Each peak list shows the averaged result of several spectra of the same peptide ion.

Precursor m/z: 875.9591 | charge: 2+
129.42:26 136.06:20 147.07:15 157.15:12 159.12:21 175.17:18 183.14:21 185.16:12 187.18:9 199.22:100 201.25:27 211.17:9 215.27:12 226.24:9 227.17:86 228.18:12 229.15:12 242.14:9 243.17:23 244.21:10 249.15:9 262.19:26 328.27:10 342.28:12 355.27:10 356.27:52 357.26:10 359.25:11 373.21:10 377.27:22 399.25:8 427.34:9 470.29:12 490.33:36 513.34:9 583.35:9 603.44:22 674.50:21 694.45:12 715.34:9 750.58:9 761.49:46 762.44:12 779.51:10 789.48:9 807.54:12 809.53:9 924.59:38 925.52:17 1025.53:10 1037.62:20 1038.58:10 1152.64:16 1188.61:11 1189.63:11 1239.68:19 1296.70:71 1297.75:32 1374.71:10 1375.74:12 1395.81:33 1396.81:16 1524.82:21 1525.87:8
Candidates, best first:
  ILEVGSDLYSAIIDDK 99%
Mods: none | Monoisotopic mass: 1749.9036 Da | Bond coverage: 14 of 15 | Order taken from the database: none
Peak assignments: immonium Y 136.06, y1 147.07, a2 199.22, b2 227.17, y2 262.19, a3 328.27, b3 356.27, b3 isotope 357.26, y3-H2O 359.25, y3 377.27, a4 427.34, y4 490.33, y5 603.44, y6 674.50, y7 761.49, y7 isotope 762.44, b8-H2O 809.53, y8 924.59, y8 isotope 925.52, y9 1037.62, y9 isotope 1038.58, y10 1152.64, y11 1239.68, y12 1296.70, y12 isotope 1297.75, b13 1374.71, y13 1395.81, y13 isotope 1396.81, y14 1524.82, y14 isotope 1525.87

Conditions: Taxon: Zea mays. Precursors were fragmented using HCD. The fragment scans are low resolution (about ±0.5 m/z).